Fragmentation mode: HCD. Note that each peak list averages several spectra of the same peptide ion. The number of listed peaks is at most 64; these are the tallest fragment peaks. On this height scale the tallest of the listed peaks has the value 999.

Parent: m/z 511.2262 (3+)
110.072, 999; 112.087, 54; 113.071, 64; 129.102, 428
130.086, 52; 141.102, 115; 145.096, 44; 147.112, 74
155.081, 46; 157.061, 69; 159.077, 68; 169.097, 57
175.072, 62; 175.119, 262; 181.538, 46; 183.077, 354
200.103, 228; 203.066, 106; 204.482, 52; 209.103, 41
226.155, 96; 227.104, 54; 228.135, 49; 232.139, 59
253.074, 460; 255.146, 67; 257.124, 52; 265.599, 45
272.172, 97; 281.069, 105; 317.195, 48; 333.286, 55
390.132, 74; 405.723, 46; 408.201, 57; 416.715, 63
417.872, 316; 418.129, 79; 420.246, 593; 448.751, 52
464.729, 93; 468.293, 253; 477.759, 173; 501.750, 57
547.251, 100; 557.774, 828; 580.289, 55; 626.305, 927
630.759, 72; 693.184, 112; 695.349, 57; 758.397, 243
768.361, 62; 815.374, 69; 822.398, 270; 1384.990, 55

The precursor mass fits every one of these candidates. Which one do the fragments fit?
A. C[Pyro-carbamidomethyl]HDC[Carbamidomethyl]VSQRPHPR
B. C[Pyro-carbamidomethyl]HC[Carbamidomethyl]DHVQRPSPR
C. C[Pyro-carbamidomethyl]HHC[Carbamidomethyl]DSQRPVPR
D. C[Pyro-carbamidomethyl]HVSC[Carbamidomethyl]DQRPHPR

C
Series b and y, matched ions: 5 for A, 7 for B, 11 for C and 5 for D.

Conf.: very strong
Fragment matches:
- 110.072: imm. H
- 112.087: imm. R-NH3
- 175.072: int DS-CO
- 175.119: y1
- 203.066: int DS
- 253.074: a2
- 255.146: y2-NH3
- 272.172: y2
- 281.069: b2
- 390.132: a3
- 417.872: y10+++
- 418.129: b3
- 420.246: y7++
- 468.293: y4
- 477.759: y8++
- 557.774: y9++
- 626.305: y10++
- 630.759: b10++
- 693.184: b5